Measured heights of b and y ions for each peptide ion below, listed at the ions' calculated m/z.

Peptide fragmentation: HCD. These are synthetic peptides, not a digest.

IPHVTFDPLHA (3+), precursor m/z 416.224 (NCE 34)
174.605 | 2 b3^2
211.144 | 3 b2
219.129 | 14 y4^2
227.114 | 100 y2
274.663 | 2 b5^2
340.198 | 13 y3
348.203 | 30 b3
350.177 | 9 y6^2
437.251 | 52 y4
447.271 | 6 b4
518.764 | 8 y9^2
548.319 | 7 b5
552.278 | 10 y5
567.291 | 4 y10^2
699.346 | 5 y6
800.394 | 10 y7
810.414 | 6 b7
899.462 | 10 y8
907.467 | 5 b8

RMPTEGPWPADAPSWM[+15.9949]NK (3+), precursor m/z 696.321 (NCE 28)
147.113 | 12 y1
261.156 | 4 y2
288.149 | 8 b2
336.660 | 4 b6^2
385.187 | 8 b7^2
389.681 | 16 y6^2
408.191 | 4 y3
425.200 | 4 y7^2
478.226 | 14 b8^2
486.249 | 4 b4
526.753 | 8 b9^2
566.758 | 41 y10^2
594.270 | 6 y4
615.292 | 14 b5
672.313 | 47 b6
681.302 | 10 y5
769.366 | 4 b7
778.355 | 59 y6
849.392 | 18 y7
900.406 | 8 y16^2
955.445 | 100 b8
964.419 | 22 y8
1035.456 | 16 y9
1132.509 | 35 y10
1238.562 | 6 b11
1309.599 | 6 b12

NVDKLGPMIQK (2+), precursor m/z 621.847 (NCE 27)
147.113 | 27 y1
214.119 | 41 b2
275.171 | 28 y2
329.146 | 17 b3
388.255 | 12 y3
428.223 | 3 b8^2
457.241 | 9 b4
457.778 | 16 y8^2
484.765 | 3 b9^2
515.292 | 39 y9^2
564.826 | 17 y10^2
570.325 | 41 b5
616.349 | 27 y5
627.346 | 9 b6
673.370 | 100 y6
786.454 | 62 y7
855.439 | 16 b8
914.549 | 19 y8
968.523 | 31 b9
1029.576 | 84 y9
1096.582 | 16 b10

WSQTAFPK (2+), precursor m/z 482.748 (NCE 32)
147.113 | 11 y1
244.166 | 100 y2
274.119 | 9 b2
391.234 | 26 y3
462.271 | 13 y4
563.319 | 28 y5
574.262 | 1 b5
691.377 | 26 y6
778.409 | 67 y7

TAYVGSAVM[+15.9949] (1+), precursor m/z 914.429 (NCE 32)
166.053 | 82 y1
173.092 | 16 b2
265.122 | 80 y2
336.155 | 100 b3
423.191 | 14 y4
435.224 | 16 b4
480.212 | 22 y5
492.245 | 8 b5
579.281 | 24 y6
650.314 | 18 b7
742.344 | 6 y7
749.383 | 6 b8

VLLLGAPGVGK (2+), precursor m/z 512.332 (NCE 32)
147.113 | 2 y1
204.134 | 8 y2
213.160 | 100 b2
303.203 | 3 y3
326.244 | 38 b3
349.713 | 3 y8^2
360.224 | 2 y4
406.255 | 1 y9^2
457.277 | 79 y5
528.314 | 10 y6
585.336 | 95 y7
698.420 | 62 y8
811.504 | 54 y9
924.588 | 6 y10